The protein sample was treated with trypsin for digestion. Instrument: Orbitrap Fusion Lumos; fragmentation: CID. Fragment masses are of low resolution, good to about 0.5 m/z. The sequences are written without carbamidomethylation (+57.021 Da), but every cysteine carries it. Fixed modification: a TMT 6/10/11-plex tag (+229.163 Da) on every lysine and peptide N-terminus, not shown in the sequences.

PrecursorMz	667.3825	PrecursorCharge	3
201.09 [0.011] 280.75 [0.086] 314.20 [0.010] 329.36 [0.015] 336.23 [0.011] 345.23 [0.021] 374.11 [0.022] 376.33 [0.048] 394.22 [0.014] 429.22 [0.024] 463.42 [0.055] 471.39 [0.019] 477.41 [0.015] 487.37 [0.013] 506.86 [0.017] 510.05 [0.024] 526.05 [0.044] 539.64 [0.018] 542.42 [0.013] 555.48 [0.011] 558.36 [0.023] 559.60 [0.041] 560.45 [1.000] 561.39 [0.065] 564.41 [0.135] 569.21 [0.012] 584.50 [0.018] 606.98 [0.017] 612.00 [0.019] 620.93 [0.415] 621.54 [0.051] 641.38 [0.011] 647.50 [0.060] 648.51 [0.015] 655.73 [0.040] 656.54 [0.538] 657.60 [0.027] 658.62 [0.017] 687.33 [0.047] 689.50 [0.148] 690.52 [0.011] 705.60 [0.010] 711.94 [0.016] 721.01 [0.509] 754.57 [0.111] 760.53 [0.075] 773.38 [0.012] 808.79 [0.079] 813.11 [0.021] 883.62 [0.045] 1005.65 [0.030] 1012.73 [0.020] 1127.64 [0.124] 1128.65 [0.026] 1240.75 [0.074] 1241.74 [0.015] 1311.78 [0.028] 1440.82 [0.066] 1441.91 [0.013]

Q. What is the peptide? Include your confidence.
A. LQLGIEEDLAEPSK
Reliability: high
Close rivals: none found

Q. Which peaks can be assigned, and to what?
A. 280.75: y3++, 345.23: y4++, 376.33: y1+, 463.42: y2+, 471.39: b2+, 559.60: y8++, 560.45: y3+, 561.39: y3+ isotope, 564.41: b8++, 584.50: b3+, 620.93: b9++, 647.50: b10-H2O++, 656.54: b10++, 689.50: y4+, 690.52: y4+ isotope, 721.01: b11++, 754.57: b5+, 760.53: y5+, 813.11: b13++, 883.62: b6+, 1127.64: b8+, 1128.65: b8+ isotope, 1240.75: b9+, 1241.74: b9+ isotope, 1311.78: b10+, 1440.82: b11+, 1441.91: b11+ isotope

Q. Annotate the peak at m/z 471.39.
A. At m/z 471.39 the ion is b2+, which denotes the first 2 residues (LQ), charge 1+.

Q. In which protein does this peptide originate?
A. Ubiquitin carboxyl-terminal hydrolase 48 (USP48, Q86UV5), residues 382 to 395.

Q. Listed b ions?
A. b2, b3, b5, b6, b8, b9, b10, b11 and b13.

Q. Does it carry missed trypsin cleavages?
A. Zero missed sites.